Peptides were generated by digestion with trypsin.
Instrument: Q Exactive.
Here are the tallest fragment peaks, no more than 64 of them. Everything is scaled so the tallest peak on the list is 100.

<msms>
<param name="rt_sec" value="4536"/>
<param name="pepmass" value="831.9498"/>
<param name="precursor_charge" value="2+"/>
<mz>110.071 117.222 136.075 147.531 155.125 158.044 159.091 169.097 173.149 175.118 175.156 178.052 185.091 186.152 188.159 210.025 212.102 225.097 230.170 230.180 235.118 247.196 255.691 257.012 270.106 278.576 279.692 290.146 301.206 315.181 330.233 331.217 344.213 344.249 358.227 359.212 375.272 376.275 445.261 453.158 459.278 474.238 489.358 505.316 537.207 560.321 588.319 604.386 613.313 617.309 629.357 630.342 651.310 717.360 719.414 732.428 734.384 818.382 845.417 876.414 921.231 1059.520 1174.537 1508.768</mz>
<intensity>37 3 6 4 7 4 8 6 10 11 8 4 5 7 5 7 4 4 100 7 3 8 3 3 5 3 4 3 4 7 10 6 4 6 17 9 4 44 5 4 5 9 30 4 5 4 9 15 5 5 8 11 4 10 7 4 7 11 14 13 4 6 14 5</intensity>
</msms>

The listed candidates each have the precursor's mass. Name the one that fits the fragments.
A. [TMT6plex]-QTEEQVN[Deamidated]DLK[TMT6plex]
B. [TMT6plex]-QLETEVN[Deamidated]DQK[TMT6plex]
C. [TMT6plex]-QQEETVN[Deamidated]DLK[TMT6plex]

Answer: A
Count of matched b and y ions: 11 for A, 3 for B and 8 for C.

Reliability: 99%
Annotation: 230.170: tag ion, 376.275: y(1), 489.358: y(2), 358.227: b(1), 604.386: y(3), 845.417: b(5), 1174.537: b(8), 330.233: a(1), 717.360: b(4), 588.319: b(3), 719.414: y(4), 1059.520: b(7), 459.278: b(2), 560.321: a(3)